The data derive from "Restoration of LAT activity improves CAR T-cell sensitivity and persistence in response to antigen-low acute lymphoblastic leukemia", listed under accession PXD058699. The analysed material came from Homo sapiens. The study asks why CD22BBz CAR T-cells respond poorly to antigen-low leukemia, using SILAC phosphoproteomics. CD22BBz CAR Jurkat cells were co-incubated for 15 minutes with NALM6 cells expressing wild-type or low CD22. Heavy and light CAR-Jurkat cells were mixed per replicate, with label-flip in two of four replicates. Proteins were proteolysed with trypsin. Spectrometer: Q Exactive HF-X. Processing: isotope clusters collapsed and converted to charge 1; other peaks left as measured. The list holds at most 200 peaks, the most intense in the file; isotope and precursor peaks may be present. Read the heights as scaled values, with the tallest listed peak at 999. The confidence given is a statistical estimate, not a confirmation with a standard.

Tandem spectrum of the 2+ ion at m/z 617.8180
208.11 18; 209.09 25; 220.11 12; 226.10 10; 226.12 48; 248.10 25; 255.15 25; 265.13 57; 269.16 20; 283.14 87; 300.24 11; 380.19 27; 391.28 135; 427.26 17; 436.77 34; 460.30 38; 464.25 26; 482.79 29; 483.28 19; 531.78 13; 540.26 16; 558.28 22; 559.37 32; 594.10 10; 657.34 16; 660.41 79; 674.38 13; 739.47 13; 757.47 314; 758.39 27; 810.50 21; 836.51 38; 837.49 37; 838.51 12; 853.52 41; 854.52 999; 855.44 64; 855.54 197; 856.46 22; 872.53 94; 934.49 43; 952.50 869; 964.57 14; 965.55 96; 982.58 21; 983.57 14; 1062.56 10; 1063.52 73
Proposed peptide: GPQPPTVS[Phospho]PIR[Label:13C(6)] (prob. 0.99)
Modified residues: phosphorylation on S8 and a heavy SILAC label on R11
Chemical formula: C45[13C]6H86N15O18P
Precursor error: +0.0 ppm
Intensity explained: 77%
Cleavages seen: 6 of 10
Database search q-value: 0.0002
Fragment matches: 226.12 internal PQ; 255.15 a3; 265.13 b3-H2O; 283.14 b3; 380.19 b4; 391.28 y3; 460.30 y4-H3PO4; 531.78 y9-H2O 2+; 540.26 y4-H2O; 558.28 y4; 559.37 y5-H3PO4; 657.34 y5; 660.41 y6-H3PO4; 757.47 y7-H3PO4; 758.39 y6; 854.52 y8-H3PO4; 855.44 y7; 934.49 y8-H2O; 952.50 y8; 982.58 y9-H3PO4; 1063.52 y9-NH3